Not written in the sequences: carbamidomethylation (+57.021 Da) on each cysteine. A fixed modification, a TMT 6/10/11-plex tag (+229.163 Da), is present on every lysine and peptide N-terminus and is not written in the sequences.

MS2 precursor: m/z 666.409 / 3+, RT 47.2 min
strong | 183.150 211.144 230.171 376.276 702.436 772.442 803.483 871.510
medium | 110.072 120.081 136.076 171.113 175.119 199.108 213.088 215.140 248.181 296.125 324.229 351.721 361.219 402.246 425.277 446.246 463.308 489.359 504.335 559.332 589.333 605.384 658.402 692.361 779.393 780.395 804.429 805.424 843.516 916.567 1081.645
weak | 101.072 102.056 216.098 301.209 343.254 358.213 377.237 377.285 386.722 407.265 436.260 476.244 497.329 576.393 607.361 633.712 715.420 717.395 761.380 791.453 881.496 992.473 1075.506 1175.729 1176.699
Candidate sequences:
1. TDIVGGVPIITPTQK (near certain, 99%)
Formula: C85[13C]8H159N19[15N]2O26; Calculated monoisotopic mass: 1996.1974 Da; Share of listed intensity explained: 64%; Cleavages seen: 12 of 14; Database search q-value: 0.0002; Species: Rattus norvegicus; Precursor neutral mass: 1996.205 Da; Residues whose order the peaks leave open: T1-D2, P8-I9
Peak identities: 101.072: immonium Q; 171.113: int. TP-CO; 183.150: int. PI-CO; 199.108: int. TP; 211.144: int. PI; 215.140: int. IT; 230.171: intact tag; 324.229: int. PII; 351.721: y4(2+); 376.276: y1; 402.246: y5(2+); 425.277: int. PIIT; 446.246: b2; 504.335: y2; 559.332: b3; 605.384: y3; 658.402: b4; 702.436: y4; 715.420: b5; 772.442: b6; 803.483: y5; 843.516: a7; 871.510: b7; 916.567: y6; 1081.645: b9
Looks chimeric with: FWESPDTVSQLDSVR, 3+, precursor 665.67. Ions: 175.119: y1; 361.219: y3; 476.244: y4; 589.333: y5; 692.361: b3; 717.395: y6; 779.393: b4; 804.429: y7

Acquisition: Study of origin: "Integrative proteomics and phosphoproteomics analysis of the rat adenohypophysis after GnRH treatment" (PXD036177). Sample source (organism): Rattus norvegicus. Sample conditions: material: adenohypophysis; multiplexed conditions: negative control and GnRH (gonadorelin) treated. Protease used: trypsin. Instrument and fragmentation method: Q Exactive HF, HCD.